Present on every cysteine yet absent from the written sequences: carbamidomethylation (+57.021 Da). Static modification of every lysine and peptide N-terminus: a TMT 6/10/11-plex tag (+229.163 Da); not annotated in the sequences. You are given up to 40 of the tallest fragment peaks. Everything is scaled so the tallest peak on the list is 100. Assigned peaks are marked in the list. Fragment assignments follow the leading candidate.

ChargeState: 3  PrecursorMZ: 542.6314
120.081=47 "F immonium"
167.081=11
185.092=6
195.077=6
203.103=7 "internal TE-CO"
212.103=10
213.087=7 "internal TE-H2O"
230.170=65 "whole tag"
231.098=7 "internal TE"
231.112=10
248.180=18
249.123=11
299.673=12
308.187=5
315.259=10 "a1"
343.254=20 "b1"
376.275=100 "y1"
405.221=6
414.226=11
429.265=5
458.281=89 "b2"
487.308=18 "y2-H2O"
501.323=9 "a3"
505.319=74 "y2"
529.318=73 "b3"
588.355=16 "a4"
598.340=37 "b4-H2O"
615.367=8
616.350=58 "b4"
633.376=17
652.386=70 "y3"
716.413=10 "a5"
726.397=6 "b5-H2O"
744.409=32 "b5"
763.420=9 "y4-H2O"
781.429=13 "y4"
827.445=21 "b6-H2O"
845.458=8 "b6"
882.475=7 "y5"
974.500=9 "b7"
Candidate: IDASQTEFEK, near certain
Modifications: only the fixed ones | Precursor mass error: +0.6 ppm | Bonds covered: 9 of 9 | Source protein: Protein transport protein Sec31A (SEC31A, O94979) | Protein positions: 462-471 | Taxon: Homo sapiens | Neutral mass: 1624.872 Da | Order taken from the database: none

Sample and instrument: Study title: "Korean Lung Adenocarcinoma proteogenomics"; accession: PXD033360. The origin of the sample is Homo sapiens. The sample: material: lung tissue; clinical group: never-smoker lung adenocarcinoma without EGFR or ALK alteration; extract: tryptic peptides, high-pH reversed-phase fraction, global proteome; fraction: 6. The proteins underwent trypsin digestion. The instrument in this experiment was Q Exactive; ions were fragmented by HCD.